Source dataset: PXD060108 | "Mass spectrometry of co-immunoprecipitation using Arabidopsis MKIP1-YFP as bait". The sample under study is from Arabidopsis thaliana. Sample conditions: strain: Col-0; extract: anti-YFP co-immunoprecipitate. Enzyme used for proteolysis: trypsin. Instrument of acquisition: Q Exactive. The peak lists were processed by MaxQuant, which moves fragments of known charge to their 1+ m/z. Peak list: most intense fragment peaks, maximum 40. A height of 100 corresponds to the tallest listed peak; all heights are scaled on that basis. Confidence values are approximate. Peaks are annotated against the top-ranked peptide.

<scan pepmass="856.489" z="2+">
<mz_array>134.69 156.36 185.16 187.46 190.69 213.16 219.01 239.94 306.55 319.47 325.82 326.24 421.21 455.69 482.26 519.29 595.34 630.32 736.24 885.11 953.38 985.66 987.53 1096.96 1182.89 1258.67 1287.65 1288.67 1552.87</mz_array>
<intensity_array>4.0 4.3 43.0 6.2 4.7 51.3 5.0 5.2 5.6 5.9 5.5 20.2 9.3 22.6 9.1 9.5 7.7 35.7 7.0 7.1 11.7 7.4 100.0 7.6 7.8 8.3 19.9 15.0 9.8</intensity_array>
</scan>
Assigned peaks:
ion	m/z
y11	1287.65
b2	213.16
b3	326.24
a2	185.16
Leading candidate: VLIVLDDVDDIELLK
Reliability: 55%
Next best: something unlisted, 45%
Observed mass: 1710.963 Da